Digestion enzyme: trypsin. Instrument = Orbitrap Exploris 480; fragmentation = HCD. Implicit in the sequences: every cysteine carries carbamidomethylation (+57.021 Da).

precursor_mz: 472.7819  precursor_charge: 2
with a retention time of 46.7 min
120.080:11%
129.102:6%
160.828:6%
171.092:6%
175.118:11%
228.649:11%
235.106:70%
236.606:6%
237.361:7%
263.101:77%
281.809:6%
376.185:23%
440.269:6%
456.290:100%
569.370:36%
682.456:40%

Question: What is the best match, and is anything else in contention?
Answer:
  DFLLPALR (99%)

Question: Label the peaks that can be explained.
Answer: 120.080 is Imm-F; 175.118 is y1; 228.649 is y4²⁺; 235.106 is a2; 263.101 is b2; 376.185 is b3; 456.290 is y4; 569.370 is y5; 682.456 is y6

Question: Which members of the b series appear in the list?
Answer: b2 and b3.